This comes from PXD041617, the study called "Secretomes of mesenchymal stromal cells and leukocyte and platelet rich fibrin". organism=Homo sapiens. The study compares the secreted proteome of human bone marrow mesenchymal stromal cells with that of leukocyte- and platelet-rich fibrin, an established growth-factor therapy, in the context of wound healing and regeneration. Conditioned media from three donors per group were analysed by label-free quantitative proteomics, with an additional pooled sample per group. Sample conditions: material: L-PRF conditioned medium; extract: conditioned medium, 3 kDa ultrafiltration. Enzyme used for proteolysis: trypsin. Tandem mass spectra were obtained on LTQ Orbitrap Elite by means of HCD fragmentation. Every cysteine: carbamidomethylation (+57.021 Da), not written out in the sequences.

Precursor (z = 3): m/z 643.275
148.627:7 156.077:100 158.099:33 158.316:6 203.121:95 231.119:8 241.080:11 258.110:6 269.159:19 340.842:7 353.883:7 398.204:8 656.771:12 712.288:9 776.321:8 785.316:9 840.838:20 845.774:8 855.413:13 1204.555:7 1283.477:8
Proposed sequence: MVQEQCCHSQLEELH
Est. probability: 0.99
PTMs: only the fixed ones | Molecular formula: C77H122N24O28S3 | Calculated mass: 1926.8023 Da | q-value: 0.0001 | Precursor neutral mass: 1926.803 Da | Residues the ladder does not order: M1-V2, E4-Q5, C7-H8, S9-E12
Ions assigned: y1 at 156.08; y2 at 269.16; y3 at 398.20; y7 at 855.41; y10^2+ at 656.77; y12^2+ at 785.32; b2 at 231.12; b6 at 776.32; y11-17^2+ at 712.29; y13-17^2+ at 840.84; a2 at 203.12; internal QE at 258.11